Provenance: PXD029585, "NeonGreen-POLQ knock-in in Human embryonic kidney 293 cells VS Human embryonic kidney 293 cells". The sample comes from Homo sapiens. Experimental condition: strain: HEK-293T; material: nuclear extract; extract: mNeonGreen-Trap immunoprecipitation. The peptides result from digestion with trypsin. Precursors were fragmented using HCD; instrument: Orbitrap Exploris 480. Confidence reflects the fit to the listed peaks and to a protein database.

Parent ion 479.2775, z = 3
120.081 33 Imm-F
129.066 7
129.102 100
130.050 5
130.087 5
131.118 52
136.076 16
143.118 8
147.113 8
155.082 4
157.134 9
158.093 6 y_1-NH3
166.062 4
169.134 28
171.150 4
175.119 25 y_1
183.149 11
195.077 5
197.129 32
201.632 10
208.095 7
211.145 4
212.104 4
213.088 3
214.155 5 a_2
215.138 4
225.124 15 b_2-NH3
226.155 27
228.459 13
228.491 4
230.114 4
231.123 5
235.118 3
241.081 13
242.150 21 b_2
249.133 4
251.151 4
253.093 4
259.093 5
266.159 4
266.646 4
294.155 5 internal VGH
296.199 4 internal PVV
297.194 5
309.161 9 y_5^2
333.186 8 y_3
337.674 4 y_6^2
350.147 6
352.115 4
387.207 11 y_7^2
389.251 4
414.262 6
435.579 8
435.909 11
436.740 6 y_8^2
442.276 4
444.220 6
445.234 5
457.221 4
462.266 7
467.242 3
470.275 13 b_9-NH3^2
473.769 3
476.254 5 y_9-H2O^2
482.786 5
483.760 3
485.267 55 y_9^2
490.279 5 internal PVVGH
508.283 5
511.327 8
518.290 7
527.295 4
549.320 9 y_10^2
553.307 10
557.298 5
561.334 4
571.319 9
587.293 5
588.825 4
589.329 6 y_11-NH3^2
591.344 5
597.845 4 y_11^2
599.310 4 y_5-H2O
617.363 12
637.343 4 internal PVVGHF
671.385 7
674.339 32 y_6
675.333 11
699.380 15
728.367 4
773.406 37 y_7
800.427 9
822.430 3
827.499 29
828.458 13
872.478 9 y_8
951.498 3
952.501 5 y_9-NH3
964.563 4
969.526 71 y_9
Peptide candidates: {"LQPKPVVGHFSAR": "99%"}
Cleavages seen: 9 of 12
Observed mass: 1434.811 Da